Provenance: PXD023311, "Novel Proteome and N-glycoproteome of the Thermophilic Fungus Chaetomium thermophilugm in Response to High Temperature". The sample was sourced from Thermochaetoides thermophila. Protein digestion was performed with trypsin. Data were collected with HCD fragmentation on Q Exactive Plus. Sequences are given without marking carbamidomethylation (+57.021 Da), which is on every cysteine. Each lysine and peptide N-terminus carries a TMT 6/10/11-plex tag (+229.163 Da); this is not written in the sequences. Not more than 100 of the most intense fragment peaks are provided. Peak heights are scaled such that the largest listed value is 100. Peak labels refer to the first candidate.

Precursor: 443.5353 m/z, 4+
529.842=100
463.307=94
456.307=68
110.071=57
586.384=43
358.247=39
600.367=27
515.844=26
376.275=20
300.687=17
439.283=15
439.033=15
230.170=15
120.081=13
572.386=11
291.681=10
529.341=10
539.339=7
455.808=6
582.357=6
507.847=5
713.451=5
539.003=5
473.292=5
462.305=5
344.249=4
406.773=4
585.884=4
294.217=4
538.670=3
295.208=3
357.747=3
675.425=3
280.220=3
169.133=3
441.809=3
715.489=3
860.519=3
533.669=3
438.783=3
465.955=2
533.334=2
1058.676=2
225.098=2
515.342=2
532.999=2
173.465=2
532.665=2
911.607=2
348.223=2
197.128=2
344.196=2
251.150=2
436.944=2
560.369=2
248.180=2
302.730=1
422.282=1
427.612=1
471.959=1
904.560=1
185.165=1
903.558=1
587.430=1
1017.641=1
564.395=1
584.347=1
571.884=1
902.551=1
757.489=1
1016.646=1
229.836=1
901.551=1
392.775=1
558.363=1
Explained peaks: {"376.28": "y1 +K", "463.31": "y2 +S", "600.37": "y3 +H", "300.69": "y3^2", "713.45": "y4 +L", "860.52": "y5 +F", "587.43": "b1 +K", "294.22": "b1^2", "715.49": "b2 +Q", "358.25": "b2^2", "406.77": "b3^2 +P", "911.61": "b4 +V", "456.31": "b4^2", "1058.68": "b5 +F", "529.84": "b5^2", "586.38": "b6^2 +L", "436.94": "b7^3 +H", "465.96": "b8^3 +S", "582.36": "y3-H2O", "291.68": "y3-H2O^2", "348.22": "y4-H2O^2", "439.03": "prec-H2O^4", "439.28": "prec-NH3^4", "169.13": "int PV-CO", "197.13": "int PV", "225.10": "int HS", "251.15": "int LH", "344.20": "int PVF", "110.07": "Imm-H", "120.08": "Imm-F", "230.17": "whole tag"}
Best candidate: KQPVFLHSK
Assignment confidence: 0.99
Chemical formula: C75[13C]12H142N17[15N]3O18 | Calculated mass: 1770.1125 Da | Mass error: -0.2 ppm | Explained intensity: 80% | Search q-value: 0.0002 | Protein match: Uncharacterized protein (CTHT_0057340, G0SCI4) | Order not fixed by the main ion series: none